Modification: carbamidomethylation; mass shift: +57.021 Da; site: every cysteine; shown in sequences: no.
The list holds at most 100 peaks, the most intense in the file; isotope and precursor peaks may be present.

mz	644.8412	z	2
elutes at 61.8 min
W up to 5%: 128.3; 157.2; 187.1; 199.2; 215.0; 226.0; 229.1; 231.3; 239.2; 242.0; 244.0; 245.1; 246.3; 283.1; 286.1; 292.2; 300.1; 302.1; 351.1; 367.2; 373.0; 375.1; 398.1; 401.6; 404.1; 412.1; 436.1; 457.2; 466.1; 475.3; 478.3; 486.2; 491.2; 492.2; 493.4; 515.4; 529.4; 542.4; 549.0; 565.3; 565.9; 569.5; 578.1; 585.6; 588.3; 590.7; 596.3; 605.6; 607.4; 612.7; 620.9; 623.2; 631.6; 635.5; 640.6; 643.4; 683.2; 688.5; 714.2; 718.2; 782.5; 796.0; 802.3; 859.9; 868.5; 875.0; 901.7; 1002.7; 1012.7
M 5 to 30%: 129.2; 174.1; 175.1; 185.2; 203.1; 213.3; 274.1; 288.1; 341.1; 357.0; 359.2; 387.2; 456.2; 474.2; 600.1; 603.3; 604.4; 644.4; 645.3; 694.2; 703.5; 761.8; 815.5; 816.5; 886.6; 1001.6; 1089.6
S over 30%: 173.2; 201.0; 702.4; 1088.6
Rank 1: TVSDAIVEDIAR - 0.99
Mods: none | Formula: C54H93N15O21 | Monoisotopic mass: 1287.6670 Da | Matched intensity: 59% | Neutral mass: 1287.668 Da | Residues the ladder does not order: T1-V2, A5-I6, E8-D9
Marked peaks:
157.2 y1-H2O
173.2 a2
175.1 y1
201.0 b2
246.3 y2
288.1 b3
359.2 y3
375.1 a4
456.2 b5-H2O
474.2 b5 or y4
603.3 y5
604.4 y5 13C
702.4 y6
703.5 y6 13C
815.5 y7 or b8
868.5 y8-H2O
886.6 y8
1001.6 y9
1002.7 y9 13C
1088.6 y10
1089.6 y10 13C

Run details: Sample origin: Methylorubrum extorquens PA1. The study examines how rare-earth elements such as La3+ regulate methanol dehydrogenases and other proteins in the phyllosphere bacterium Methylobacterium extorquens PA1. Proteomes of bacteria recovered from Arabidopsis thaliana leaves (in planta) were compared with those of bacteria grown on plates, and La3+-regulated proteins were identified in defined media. Cleavage enzyme: trypsin. Spectra from Orbitrap Fusion, fragmentation method HCD. Fragment masses are of low resolution, good to about 0.5 m/z.